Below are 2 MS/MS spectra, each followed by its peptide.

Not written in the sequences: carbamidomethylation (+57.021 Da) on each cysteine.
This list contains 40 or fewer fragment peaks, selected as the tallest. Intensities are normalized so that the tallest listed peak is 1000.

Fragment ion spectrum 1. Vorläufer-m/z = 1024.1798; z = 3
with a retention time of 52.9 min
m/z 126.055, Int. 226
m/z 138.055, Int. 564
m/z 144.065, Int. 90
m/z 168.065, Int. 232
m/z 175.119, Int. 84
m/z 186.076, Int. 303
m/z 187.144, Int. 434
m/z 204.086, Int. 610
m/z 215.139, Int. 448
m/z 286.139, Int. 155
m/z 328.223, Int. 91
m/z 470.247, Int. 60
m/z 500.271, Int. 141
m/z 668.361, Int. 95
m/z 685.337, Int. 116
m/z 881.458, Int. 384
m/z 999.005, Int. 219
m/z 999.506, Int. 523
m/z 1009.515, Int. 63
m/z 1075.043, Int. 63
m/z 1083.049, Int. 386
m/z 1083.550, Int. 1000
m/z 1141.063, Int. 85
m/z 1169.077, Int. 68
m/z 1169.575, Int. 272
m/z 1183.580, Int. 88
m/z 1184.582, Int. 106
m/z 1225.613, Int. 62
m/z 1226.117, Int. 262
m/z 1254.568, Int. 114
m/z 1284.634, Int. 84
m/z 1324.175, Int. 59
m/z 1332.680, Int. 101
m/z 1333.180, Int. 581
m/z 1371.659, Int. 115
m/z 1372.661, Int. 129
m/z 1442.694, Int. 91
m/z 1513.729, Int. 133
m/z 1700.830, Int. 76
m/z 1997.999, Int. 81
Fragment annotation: 138.055: HexNAc fragment, 144.065: HexNAc fragment, 168.065: HexNAc-2H2O, 175.119: y1, 186.076: HexNAc-H2O, 187.144: a2, 204.086: HexNAc, 215.139: b2, 286.139: int LGD, 328.223: b3, 470.247: y4, 500.271: b5, 668.361: b7, 685.337: y6, 881.458: y8, 999.005: y20²⁺, 1009.515: y9, 1083.049: y22²⁺, 1169.077: y24²⁺, 1183.580: y11, 1184.582: y11 13C, 1225.613: y25²⁺, 1284.634: y12, 1332.680: Y0²⁺, 1371.659: y13, 1372.661: y13 13C, 1442.694: y14, 1513.729: y15
Peptide matches:
  TLLGDPAPSLSVAASTSSQPVSQSHAR + O-linked sugar of composition HexNAc2 (+406.159 Da) (site open) (prob. 90%)

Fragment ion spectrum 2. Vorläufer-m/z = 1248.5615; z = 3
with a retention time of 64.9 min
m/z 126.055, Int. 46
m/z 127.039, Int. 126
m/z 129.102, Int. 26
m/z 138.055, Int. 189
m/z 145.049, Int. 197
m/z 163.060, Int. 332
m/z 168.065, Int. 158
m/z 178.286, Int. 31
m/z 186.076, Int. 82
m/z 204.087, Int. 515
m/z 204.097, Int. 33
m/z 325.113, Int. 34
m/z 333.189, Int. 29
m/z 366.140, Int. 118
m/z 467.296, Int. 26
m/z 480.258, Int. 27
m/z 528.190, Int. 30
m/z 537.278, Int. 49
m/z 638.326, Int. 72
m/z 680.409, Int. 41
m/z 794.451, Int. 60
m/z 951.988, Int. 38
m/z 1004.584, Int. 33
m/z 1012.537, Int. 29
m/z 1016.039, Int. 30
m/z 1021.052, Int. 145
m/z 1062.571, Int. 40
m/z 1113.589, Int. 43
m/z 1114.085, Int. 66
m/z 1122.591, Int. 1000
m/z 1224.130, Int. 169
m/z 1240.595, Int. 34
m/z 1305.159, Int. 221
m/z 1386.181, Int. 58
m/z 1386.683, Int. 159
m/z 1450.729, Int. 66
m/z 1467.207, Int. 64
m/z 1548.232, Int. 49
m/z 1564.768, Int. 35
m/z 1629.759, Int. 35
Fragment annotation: 138.055: HexNAc fragment, 168.065: HexNAc-2H2O, 186.076: HexNAc-H2O, 204.087: HexNAc, 333.189: y3, 366.140: HexHexNAc, 480.258: y4, 528.190: Hex2HexNAc, 537.278: y5, 638.326: y6, 680.409: b7, 794.451: b8, 1004.584: b10, 1021.052: Y0²⁺, 1122.591: Y1²⁺, 1224.130: Y2²⁺, 1305.159: Y3²⁺, 1386.181: Y4²⁺, 1386.683: Y4²⁺ 13C, 1467.207: Y5²⁺
Peptide matches:
  VNKGPLANPIWN(+1702.58)VTGFTGR (prob. 90%)
Elemental formula: C157H251N29O75
Theoretical neutral mass: 3742.6718 Da
Backbone bonds with an ion: 7 of 18
Stretches of unproven order: V1-A7, P9-I10, W11-V13, T17-R19

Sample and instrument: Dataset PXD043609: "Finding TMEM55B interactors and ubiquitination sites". The specimen is from Homo sapiens. The study asks how the lysosomal protein TMEM55B coordinates cellular responses to oxidative stress. GFP-tagged TMEM55B (wild type or the PPXY-motif mutant P66A) was immunoprecipitated from U2OS cells treated with or without sodium arsenite, and the interactors and ubiquitination sites of TMEM55B were identified by mass spectrometry. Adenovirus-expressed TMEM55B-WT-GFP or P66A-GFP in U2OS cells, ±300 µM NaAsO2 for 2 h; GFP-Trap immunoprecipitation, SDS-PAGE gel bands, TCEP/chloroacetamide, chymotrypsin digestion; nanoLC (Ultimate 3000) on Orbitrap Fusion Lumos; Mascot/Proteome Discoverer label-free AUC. Recorded for this sample: strain: U2OS; material: cells; genotype: overexpression of TMEM55B-GFP; extract: GFP immunoprecipitation, gel bands. Instrument and fragmentation method: Orbitrap Fusion Lumos, HCD.